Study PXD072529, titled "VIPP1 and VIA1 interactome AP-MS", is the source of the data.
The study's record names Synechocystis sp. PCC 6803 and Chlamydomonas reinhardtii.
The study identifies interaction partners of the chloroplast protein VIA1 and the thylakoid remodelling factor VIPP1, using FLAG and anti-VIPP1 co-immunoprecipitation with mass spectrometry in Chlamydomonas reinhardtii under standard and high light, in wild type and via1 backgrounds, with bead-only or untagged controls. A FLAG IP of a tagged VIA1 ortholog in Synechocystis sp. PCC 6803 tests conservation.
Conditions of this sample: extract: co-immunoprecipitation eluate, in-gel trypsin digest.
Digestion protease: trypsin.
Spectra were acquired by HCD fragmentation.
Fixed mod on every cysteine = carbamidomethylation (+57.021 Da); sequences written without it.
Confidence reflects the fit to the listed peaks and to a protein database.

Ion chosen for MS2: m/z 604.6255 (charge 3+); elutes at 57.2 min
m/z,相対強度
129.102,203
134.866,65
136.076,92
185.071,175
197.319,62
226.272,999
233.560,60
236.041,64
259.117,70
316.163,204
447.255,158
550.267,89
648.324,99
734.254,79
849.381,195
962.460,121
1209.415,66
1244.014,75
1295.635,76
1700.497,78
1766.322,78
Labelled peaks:
849.381 → y7
962.460 → y8 +L
550.267 → y9(2+) +H
1295.635 → y11 +PV
648.324 → y11(2+)
259.117 → b5(2+)
129.102 → y1-H2O
136.076 → Imm-Y
ID: DDASKPVHLTAFM(+31.99)GYK, probability 35%; or none of these, probability 65%
Measured neutral mass: 1810.855 Da